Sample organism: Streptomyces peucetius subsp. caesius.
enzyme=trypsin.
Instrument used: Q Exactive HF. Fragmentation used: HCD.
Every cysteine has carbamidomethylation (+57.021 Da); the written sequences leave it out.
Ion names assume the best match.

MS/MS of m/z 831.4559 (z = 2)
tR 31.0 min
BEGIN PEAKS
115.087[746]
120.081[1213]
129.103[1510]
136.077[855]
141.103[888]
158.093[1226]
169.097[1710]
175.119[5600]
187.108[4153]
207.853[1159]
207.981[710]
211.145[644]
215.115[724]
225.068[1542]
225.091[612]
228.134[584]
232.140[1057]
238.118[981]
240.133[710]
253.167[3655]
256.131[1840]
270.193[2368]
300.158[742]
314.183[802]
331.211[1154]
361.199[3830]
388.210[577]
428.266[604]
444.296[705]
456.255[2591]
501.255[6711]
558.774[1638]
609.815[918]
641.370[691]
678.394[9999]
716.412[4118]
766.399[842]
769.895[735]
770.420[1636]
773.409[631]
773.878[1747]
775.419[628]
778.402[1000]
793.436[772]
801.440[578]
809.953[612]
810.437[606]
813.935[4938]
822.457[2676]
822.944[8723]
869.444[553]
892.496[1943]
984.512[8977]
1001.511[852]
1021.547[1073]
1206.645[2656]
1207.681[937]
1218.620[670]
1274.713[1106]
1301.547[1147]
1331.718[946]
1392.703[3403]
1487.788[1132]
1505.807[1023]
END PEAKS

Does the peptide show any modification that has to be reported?
None.

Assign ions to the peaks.
| m/z | ion |
|---|---|
| 175.119 | y(1) +R |
| 232.140 | y(2) +G |
| 331.211 | y(3) +V |
| 444.296 | y(4) +I |
| 678.394 | y(6) +AY |
| 892.496 | y(8) +VD |
| 1021.547 | y(9) +E |
| 1206.645 | y(11) +GK |
| 1392.703 | y(13) +GE |
| 270.193 | b(2) +LR |
| 456.255 | b(4) +GE |
| 641.370 | b(6) +GK |
| 770.420 | b(7) +E |
| 984.512 | b(9) +VD |
| 1218.620 | b(11) +AY |
| 609.815 | b(11)++ |
| 1331.718 | b(12) +I |
| 1487.788 | b(14) +VG |
| 158.093 | y(1)-NH3 |
| 215.115 | y(2)-NH3 |
| 314.183 | y(3)-NH3 |
| 775.419 | y(7)-H2O |
| 388.210 | y(7)-H2O++ |
| 766.399 | y(14)-NH3++ |
| 253.167 | b(2)-NH3 |
| 428.266 | a(4) |
| 822.457 | precursor-H2O++ |
| 822.944 | precursor-NH3++ |
| 136.077 | imm(Y) |

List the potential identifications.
{"LRGEGKEVDAYIVGR": 0.99}

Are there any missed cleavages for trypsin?
Uncut after R2 and K6; total 2.

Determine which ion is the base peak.
What appears at m/z 678.394 is y(6), namely the last 6 residues (AYIVGR), charge 1+.

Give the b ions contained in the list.
b2, b4, b6, b7, b9, b11, b12 and b14.

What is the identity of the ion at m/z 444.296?
m/z 444.296 = y(4); the last 4 residues (IVGR), charge 1+.